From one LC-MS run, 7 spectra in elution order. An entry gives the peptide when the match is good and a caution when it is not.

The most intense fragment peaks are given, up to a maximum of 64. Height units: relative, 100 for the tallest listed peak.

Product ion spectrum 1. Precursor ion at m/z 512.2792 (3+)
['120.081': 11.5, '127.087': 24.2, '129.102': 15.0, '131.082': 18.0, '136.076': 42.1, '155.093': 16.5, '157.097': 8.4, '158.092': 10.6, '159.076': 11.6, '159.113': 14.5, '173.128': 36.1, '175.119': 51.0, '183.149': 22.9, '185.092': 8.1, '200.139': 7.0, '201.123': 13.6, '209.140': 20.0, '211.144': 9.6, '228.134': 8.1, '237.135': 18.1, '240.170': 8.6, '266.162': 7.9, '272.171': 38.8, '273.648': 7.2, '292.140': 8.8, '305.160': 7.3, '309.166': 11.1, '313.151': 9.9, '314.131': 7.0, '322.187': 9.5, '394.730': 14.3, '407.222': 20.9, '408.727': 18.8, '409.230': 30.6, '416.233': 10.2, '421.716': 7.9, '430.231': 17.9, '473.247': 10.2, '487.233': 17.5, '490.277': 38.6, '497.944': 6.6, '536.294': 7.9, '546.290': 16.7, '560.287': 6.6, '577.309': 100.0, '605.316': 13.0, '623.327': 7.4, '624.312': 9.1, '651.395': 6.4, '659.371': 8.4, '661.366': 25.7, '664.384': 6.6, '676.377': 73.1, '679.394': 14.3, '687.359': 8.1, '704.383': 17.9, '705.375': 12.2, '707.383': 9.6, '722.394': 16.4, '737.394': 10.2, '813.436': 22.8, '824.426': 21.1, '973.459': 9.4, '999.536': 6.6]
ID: HK(carb)NLSVHVSPAFR (0.80); or (carb)-HKNLSVHVSPAFR (0.05); or something unlisted (0.15)
From protein: Small ribosomal subunit protein uS17 (PTSG_11681, F2TY99)
Ions assigned (top candidate): 577.31 (y5+); 676.38 (y6+); 175.12 (y1+); 490.28 (y4+); 173.13 (int(LS-CO)); 813.44 (y7+); 407.22 (y7++); 209.14 (int(VH-CO)); 237.14 (int(VH)); 430.23 (b7++); 704.38 (b6-H2O+); 722.39 (b6+); 201.12 (int(LS)); 605.32 (b5-H2O+); 120.08 (Imm-F); 309.17 (b2+); 158.09 (y1-NH3+); 473.25 (y4-NH3+); 322.19 (y2+); 292.14 (b2-NH3+); 157.10 (int(SP-CO)); 185.09 (int(SP)); 228.13 (int(NL)); 421.72 (b7-NH3++); 536.29 (b4+); 623.33 (b5+); 305.16 (y2-NH3+); 200.14 (int(NL-CO)); 999.54 (y9+); 560.29 (y5-NH3+)

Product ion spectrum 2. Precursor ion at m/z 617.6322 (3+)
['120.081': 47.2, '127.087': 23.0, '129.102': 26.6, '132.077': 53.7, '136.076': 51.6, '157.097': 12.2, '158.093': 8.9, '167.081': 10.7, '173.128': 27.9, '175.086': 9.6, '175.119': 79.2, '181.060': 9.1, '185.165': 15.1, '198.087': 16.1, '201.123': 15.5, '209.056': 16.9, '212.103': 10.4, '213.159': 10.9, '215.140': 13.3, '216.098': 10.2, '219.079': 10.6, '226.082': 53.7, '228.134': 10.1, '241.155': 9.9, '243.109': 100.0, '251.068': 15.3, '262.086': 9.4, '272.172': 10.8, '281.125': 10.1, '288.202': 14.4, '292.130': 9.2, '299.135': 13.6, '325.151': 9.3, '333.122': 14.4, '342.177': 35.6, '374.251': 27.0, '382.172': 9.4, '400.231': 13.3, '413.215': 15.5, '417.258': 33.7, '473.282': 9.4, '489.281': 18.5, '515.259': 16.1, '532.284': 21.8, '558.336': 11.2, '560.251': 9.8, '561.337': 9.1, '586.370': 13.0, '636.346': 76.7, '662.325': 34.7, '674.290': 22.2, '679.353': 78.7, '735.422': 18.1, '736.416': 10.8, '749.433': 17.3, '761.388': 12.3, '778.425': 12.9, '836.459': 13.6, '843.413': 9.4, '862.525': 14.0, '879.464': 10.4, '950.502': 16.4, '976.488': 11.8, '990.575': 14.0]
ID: NQVAM(ox)NPSNTVFDAK(carb)R (0.90)
Mods: oxidation on M5 and carbamylation on K15 | Precursor mass error: +0.4 ppm | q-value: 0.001
Ions assigned: 243.11 (b2+); 175.12 (y1+); 679.35 (y5+); 226.08 (b2-NH3+); 120.08 (Imm-F); 342.18 (b3+); 662.33 (y5-NH3+); 417.26 (y3+); 173.13 (int(TV-CO)); 674.29 (b6+); 532.28 (y4+); 198.09 (int(NT-H2O)); 515.26 (y4-NH3+); 201.12 (int(TV)); 413.22 (b4+); 333.12 (int(AM(ox)N)); 299.14 (int(NPS)); 400.23 (y3-NH3+); 778.43 (y6+); 761.39 (y6-NH3+); 976.49 (y8-NH3+); 219.08 (int(AM(ox))); 212.10 (int(NP)); 879.46 (y7+); 216.10 (int(NT)); 228.13 (int(QV)); 281.13 (int(NPS-H2O)); 560.25 (b5+); 262.09 (int(M(ox)N)); 325.15 (b3-NH3+); 158.09 (y1-NH3+)

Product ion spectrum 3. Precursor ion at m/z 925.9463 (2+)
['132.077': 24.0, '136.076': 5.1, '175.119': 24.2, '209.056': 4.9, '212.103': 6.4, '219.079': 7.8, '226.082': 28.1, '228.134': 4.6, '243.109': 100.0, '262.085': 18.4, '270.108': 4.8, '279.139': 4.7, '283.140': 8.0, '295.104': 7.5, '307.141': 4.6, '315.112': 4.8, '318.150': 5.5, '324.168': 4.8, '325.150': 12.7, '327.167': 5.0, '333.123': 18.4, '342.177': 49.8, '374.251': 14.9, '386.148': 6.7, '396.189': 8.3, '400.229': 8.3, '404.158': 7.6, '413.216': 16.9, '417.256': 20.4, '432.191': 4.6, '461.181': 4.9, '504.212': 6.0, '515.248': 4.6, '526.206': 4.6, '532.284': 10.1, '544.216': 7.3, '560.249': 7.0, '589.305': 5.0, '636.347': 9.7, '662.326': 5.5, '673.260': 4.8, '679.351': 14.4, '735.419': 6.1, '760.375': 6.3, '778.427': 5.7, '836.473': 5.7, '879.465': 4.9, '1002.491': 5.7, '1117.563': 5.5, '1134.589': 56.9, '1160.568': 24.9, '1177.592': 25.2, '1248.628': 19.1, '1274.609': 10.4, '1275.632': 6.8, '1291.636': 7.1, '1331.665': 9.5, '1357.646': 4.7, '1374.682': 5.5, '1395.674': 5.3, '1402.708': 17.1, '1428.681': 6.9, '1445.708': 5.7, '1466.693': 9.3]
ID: NQVAM(ox)NPSNTVFDAK(carb)R (0.85); or something unlisted (0.15)
Mods: oxidation on M5 and carbamylation on K15 | Precursor mass error: +2.1 ppm | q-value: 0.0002
Ions assigned: 243.11 (b2+); 342.18 (b3+); 226.08 (b2-NH3+); 1177.59 (y10+); 1160.57 (y10-NH3+); 175.12 (y1+); 417.26 (y3+); 262.09 (int(M(ox)N)); 333.12 (int(AM(ox)N)); 413.22 (b4+); 679.35 (y5+); 325.15 (b3-NH3+); 1274.61 (y11-NH3+); 532.28 (y4+); 400.23 (y3-NH3+); 396.19 (b4-NH3+); 219.08 (int(AM(ox))); 1291.64 (y11+); 560.25 (b5+); 212.10 (int(NP)); 778.43 (y6+); 1445.71 (y13-CH4SO+); 662.33 (y5-NH3+); 318.15 (int(VAM(ox))); 1374.68 (y12-CH4SO+); 589.31 (y10++); 879.47 (y7+); 324.17 (b3-H2O+); 432.19 (int(VAM(ox)N)); 228.13 (int(QV))

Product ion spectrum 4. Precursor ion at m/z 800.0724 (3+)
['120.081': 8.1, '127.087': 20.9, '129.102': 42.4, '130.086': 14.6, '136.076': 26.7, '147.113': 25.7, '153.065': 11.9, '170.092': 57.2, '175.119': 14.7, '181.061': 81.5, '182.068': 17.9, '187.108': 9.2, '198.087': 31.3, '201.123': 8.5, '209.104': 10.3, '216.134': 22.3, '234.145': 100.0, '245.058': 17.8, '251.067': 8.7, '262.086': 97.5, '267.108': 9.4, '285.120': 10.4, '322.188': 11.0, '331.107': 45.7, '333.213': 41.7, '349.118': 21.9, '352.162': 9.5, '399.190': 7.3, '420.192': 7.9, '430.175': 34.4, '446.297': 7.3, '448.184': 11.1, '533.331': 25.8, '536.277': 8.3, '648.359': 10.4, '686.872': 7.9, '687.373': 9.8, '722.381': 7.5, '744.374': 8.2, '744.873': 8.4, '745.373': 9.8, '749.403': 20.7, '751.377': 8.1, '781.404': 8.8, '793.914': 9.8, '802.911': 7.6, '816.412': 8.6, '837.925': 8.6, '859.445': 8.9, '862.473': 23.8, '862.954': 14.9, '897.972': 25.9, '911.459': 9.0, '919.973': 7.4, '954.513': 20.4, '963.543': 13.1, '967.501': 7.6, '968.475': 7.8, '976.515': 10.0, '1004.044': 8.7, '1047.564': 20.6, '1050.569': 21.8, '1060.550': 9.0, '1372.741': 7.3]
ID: no peptide assigned

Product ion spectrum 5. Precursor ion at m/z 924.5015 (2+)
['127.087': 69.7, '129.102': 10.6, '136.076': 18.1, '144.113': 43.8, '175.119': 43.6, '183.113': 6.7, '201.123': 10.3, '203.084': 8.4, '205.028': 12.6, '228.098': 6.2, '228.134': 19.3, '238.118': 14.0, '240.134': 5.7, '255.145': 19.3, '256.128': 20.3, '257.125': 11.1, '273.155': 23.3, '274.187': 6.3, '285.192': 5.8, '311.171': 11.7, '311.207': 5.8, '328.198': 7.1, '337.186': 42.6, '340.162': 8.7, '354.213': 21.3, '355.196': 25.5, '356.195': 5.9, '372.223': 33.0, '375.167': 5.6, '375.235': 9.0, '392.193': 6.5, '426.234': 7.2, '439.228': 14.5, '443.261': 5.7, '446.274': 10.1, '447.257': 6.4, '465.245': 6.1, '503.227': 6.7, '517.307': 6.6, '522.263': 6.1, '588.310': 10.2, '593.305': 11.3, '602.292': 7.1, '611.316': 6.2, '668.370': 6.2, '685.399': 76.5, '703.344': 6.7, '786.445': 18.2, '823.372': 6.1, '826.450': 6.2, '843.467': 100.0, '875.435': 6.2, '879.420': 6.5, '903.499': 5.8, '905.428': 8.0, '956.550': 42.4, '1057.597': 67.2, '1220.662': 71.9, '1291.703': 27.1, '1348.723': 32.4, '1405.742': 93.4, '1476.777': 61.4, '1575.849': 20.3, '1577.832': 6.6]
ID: (carb)-KTVAGGAYTLGTPAAATVR (0.55); or K(carb)TVAGGAYTLGTPAAATVR (0.35)
From protein: 60S ribosomal protein L43 (PTSG_04261, F2U724)
Ions assigned (top candidate): 843.47 (y9+); 1405.74 (y15+); 685.40 (y7+); 1220.66 (y12+); 1057.60 (y11+); 1476.78 (y16+); 144.11 (a1+); 175.12 (y1+); 956.55 (y10+); 372.22 (b3+); 1348.72 (y14+); 1291.70 (y13+); 355.20 (b3-NH3+); 273.16 (b2+); 354.21 (b3-H2O+); 256.13 (b2-NH3+); 1575.85 (y17+); 228.13 (int(VAG)); 255.15 (b2-H2O+); 786.45 (y8+); 136.08 (Imm-Y); 311.17 (int(PAAA)); 257.13 (int(AGGA)); 201.12 (int(TV)); 446.27 (y4+); 375.24 (y3+); 426.23 (b4-NH3+); 183.11 (int(TV-H2O)); 517.31 (y5+); 274.19 (y2+); 611.32 (b7-NH3+); 668.37 (y7-NH3+); 240.13 (int(PAA)); 443.26 (b4+)

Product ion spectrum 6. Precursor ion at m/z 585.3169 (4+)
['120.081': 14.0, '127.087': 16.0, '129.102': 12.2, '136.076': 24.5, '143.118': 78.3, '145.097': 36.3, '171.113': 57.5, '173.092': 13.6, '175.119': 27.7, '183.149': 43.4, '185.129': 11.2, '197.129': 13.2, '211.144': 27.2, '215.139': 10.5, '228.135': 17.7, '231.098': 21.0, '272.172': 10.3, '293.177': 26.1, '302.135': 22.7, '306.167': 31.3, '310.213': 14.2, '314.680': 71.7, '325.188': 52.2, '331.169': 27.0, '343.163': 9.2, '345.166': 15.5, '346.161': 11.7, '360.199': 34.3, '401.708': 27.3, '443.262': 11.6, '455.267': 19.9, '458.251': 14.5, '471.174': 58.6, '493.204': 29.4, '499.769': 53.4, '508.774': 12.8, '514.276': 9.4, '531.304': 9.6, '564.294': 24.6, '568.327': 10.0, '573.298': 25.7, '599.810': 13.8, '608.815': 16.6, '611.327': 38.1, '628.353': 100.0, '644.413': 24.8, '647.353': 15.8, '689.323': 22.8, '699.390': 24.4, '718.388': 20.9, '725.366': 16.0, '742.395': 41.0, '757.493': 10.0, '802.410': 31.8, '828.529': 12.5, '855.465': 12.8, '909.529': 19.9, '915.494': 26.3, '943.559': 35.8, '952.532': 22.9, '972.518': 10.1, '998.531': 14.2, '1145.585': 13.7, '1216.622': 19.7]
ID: VAPEEHPVLLTEAPLNPK(carb)ANR (0.40); or something unlisted (0.60)
Ions assigned: 628.35 (y5+); 143.12 (a2+); 314.68 (y5++); 171.11 (b2+); 325.19 (int(PLN)); 742.40 (y6+); 611.33 (y5-NH3+); 360.20 (y3+); 306.17 (y5-NH3++); 493.20 (int(PEEH)); 175.12 (y1+); 952.53 (y8+); 689.32 (int(PEEHPV)); 302.14 (int(TEA)); 725.37 (y6-NH3+); 310.21 (int(PVL)); 972.52 (b9+); 531.30 (y4+); 514.28 (y4-NH3+)

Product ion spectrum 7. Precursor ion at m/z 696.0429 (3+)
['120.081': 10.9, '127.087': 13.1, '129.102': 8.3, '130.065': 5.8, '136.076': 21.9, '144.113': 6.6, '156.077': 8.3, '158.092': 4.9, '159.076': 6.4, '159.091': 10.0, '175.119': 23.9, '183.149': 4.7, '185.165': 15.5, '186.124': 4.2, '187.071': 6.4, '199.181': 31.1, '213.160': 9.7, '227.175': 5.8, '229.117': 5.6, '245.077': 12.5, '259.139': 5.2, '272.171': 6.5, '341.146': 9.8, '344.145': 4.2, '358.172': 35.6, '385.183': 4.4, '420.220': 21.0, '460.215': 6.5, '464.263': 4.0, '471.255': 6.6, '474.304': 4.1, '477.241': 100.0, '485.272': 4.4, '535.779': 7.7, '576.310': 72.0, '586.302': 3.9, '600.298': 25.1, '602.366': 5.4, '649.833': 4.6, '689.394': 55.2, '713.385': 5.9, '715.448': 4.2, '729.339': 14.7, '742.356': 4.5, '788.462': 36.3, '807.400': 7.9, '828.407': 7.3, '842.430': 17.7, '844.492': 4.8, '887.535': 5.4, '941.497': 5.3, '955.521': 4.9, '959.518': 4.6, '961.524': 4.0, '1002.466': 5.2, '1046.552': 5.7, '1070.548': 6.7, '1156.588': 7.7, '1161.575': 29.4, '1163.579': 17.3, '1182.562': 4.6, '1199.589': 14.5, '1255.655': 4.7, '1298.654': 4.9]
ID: DAK(carb)LGKGEIDEVVLVGGSTR (0.85); or something unlisted (0.15)
Mods: carbamylation on K3 | Precursor mass error: +0.1 ppm
Ions assigned: 477.24 (y5+); 576.31 (y6+); 689.39 (y7+); 788.46 (y8+); 358.17 (b3+); 600.30 (b11++); 175.12 (y1+); 420.22 (y4+); 842.43 (b8+); 185.17 (int(VL-CO)); 1199.59 (b11+); 245.08 (int(DE)); 341.15 (b3-NH3+); 213.16 (int(VL)); 535.78 (b10++); 1070.55 (b10+); 471.26 (b4+); 460.22 (y5-NH3+); 187.07 (b2+); 159.08 (a2+); 229.12 (int(ID)); 887.54 (y9+); 259.14 (y2-NH3+); 1298.65 (b12+); 955.52 (b9+); 158.09 (y1-NH3+); 649.83 (b12++); 1182.56 (b11-NH3+); 344.15 (int(DEV)); 186.12 (int(GK))

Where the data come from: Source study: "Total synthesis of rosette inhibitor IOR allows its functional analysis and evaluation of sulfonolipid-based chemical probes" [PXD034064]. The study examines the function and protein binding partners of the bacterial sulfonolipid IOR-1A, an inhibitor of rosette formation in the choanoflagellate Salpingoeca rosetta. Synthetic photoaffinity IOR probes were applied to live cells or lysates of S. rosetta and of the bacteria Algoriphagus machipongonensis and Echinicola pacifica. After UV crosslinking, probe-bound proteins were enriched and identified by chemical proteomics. Protease for the digest: trypsin.